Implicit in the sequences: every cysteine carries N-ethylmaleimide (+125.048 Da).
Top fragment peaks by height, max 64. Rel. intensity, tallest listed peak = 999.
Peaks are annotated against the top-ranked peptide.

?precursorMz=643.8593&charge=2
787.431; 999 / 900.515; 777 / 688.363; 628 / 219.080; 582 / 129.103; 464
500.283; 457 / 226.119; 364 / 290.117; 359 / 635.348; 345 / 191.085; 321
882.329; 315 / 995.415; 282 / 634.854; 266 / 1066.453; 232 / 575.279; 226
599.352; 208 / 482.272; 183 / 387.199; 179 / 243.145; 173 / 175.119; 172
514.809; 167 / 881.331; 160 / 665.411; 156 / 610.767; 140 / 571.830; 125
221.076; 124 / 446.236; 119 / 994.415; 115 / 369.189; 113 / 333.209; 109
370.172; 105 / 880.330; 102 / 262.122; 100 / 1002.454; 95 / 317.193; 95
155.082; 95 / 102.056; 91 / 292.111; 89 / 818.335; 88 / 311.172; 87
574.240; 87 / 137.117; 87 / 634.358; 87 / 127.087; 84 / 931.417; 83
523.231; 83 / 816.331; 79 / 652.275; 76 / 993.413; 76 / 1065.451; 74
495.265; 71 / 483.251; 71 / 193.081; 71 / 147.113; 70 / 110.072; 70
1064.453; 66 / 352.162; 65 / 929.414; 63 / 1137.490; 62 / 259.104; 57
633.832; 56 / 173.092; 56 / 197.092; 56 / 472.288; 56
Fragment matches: 102.056 [Imm-E] | 175.119 [y1] | 243.145 [int(NK)] | 259.104 [b3] | 317.193 [y3] | 369.189 [b4-18] | 370.172 [b4-17] | 387.199 [b4] | 446.236 [y4] | 472.288 [a5] | 482.272 [b5-18] | 483.251 [b5-17] | 500.283 [b5] | 514.809 [y9^2+] | 571.830 [y10^2+] | 575.279 [y5] | 599.352 [b6] | 634.854 [precursor-18^2+] | 635.348 [precursor-17^2+] | 688.363 [y6] | 787.431 [y7] | 900.515 [y8]
Call: GSNKLVLEEAAR
How sure: 99%
Error: +3.9 ppm; Intensity explained: 49%; Backbone bonds with an ion: 9 of 11; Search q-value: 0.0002; Protein: T-complex protein 1 subunit delta (CCT4, Q9VK69); Observed mass: 1285.704 Da; Residues the ladder does not order: G1-S2

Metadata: The specimen is from Drosophila melanogaster. Experimental condition: strain: S2R+; material: cells; silac mix: Hakai knockdown (heavy) vs lacZ control knockdown (light), forward. The proteins underwent trypsin digestion. Instrument: Q Exactive Plus; fragmentation: HCD.